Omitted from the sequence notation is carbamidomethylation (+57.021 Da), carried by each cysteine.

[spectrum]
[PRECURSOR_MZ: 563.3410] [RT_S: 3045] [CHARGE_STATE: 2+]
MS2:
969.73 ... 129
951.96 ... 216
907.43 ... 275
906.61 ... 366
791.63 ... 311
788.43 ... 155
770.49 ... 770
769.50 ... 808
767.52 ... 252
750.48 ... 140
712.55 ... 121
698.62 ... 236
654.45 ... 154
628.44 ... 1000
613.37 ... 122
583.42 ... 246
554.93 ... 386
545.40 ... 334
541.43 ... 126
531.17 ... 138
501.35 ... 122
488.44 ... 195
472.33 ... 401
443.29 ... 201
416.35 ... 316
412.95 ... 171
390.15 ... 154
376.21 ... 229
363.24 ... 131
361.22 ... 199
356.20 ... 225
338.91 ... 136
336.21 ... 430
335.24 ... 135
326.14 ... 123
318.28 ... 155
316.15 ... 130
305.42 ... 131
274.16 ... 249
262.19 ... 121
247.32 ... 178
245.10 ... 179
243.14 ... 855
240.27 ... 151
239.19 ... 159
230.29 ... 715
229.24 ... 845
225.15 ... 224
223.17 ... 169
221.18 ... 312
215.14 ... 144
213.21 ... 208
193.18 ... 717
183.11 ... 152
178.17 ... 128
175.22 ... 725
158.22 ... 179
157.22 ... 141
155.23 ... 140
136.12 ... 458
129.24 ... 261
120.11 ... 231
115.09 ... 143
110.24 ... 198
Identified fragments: 175.22 (y1+ +R) | 472.33 (y4+ +ILA) | 698.62 (y6+ +PE) | 969.73 (y9+ +GLT) | 654.45 (b6+) | 767.52 (b7+ +I) | 157.22 (y1-H2O+) | 158.22 (y1-NH3+) | 583.42 (y5-H2O+) | 750.48 (b7-NH3+) | 129.24 (a1+)
Peptide call: RGLTPEILAR [secure, 98%]
PTMs: none
Chemical formula: C49H88N16O14
Calculated monoisotopic mass: 1124.6666 Da
Precursor error: +0.8 ppm
Share of listed intensity explained: 16%
Protein's organism: Deinococcus radiodurans
Observed mass: 1124.667 Da

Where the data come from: Enzymatic digestion was performed using trypsin. Fragmentation | HCD. MS2 resolution: low (0.5 m/z tolerance).